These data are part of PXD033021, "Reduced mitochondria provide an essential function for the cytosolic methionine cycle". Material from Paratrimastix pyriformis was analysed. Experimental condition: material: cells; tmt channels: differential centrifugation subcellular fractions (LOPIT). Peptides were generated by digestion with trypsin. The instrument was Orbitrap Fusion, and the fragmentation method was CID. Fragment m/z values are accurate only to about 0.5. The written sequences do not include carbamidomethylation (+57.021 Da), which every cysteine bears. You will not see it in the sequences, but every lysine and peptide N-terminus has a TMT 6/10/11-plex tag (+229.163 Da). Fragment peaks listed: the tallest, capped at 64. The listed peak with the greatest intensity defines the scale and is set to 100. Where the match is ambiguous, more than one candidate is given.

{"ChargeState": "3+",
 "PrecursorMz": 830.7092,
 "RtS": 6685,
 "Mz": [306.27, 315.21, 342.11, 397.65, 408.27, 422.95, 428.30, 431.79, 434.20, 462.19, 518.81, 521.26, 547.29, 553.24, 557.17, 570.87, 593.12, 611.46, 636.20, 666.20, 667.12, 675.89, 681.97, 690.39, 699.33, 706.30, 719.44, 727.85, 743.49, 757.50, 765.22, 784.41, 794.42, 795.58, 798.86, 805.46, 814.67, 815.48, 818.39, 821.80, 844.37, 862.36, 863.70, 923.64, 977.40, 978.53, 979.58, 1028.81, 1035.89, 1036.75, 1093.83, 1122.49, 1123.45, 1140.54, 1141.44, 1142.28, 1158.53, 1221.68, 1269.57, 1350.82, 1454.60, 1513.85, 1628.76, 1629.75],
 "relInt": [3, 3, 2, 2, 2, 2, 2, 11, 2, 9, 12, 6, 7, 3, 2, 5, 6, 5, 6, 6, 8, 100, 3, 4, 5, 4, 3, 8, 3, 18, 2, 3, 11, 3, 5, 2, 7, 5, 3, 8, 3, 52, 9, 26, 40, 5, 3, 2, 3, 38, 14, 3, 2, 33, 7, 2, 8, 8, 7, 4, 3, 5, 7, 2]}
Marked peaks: 306.27 = y2 | 431.79 = y7²⁺ | 434.20 = y3 | 462.19 = b5²⁺ | 518.81 = b6²⁺ | 521.26 = y4 | 553.24 = b2 | 570.87 = y9²⁺ | 636.20 = y5 | 667.12 = b9-H2O²⁺ | 675.89 = b9²⁺ | 690.39 = y11-H2O²⁺ | 699.33 = y11²⁺ | 727.85 = y12²⁺ | 757.50 = b10²⁺ | 765.22 = y6 | 784.41 = y13²⁺ | 794.42 = b4 | 795.58 = b4+i | 844.37 = y7-H2O | 862.36 = y7 | 863.70 = b12²⁺ | 923.64 = b5 | 977.40 = y8 | 978.53 = y8+i | 1036.75 = b6 | 1122.49 = y9-H2O | 1123.45 = y9-H2O+i | 1140.54 = y9 | 1141.44 = y9+i | 1158.53 = b17²⁺ | 1221.68 = b8 | 1269.57 = y10 | 1350.82 = b9 | 1454.60 = y12 | 1513.85 = b10 | 1628.76 = b11 | 1629.75 = b11+i
Possible sequences:
* YCIQELGQEYDPEDSQMR (0.99)
Precursor mass error: +0.6 ppm | Bonds covered: 15 of 17 | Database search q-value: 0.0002 | Protein: Ankyrin repeat protein (PAPYR_10338, A0ABQ8U654) | Residues: 1653-1670 | Taxon: Paratrimastix pyriformis | Order not fixed by the main ion series: Y1-C2, I3-Q4